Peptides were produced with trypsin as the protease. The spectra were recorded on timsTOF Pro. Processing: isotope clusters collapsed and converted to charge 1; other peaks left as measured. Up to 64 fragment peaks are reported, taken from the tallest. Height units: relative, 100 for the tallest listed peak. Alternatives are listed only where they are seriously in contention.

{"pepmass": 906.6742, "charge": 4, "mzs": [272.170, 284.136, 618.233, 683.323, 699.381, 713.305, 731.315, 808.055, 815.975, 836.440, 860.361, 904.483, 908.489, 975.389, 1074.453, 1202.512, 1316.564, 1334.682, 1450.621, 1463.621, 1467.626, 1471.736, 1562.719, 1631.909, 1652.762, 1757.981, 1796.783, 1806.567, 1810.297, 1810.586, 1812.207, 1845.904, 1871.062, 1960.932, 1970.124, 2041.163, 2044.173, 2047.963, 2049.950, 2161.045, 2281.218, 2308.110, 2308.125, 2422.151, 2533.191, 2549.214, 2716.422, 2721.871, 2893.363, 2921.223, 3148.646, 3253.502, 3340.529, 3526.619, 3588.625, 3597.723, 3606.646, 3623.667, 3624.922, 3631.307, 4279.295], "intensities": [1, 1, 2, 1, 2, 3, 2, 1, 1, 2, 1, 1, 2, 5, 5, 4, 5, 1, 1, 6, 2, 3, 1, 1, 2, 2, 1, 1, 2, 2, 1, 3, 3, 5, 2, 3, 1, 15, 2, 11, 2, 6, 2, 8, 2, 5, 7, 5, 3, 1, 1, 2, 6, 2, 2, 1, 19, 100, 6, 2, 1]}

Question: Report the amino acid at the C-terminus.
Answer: Arginine, i.e. R.

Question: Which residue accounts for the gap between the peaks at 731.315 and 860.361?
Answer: Taking the difference yields 129.046, in agreement with glutamate (E), residue mass 129.043.

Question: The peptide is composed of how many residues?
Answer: 31 residues in total.

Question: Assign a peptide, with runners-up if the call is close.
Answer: PWSC[Carbamidomethyl]SIEDVQNFLSDC[Carbamidomethyl]TIHDGVAGVHFIYTR
Est. probability: 99%
Other candidates: none close

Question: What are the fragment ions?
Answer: b2 = 284.136, b5 = 618.233, y18³⁺ = 683.323, y5 = 699.381, b6-H2O = 713.305, b6 = 731.315, y21³⁺ = 808.055, y6 = 836.440, b7 = 860.361, b8 = 975.389, b9 = 1074.453, b10 = 1202.512, b11 = 1316.564, y12 = 1334.682, b12 = 1463.621, y13 = 1471.736, y16 = 1845.904, y17 = 1960.932, y18 = 2047.963, y19 = 2161.045, y20 = 2308.125, y21 = 2422.151, y22-NH3 = 2533.191, y25 = 2893.363, y28 = 3253.502, y29 = 3340.529, y30 = 3526.619, precursor = 3623.667

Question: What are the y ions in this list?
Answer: y5, y6, y12, y13, y16, y17, y18, y19, y20, y21, y25, y28, y29 and y30.

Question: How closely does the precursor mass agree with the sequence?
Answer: Theory gives m/z 906.6725; the error is then +1.9 ppm.

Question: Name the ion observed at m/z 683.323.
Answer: The peak at m/z 683.323 belongs to y18³⁺, i.e. the last 18 residues (SDCTIHDGVAGVHFIYTR), charge 3+.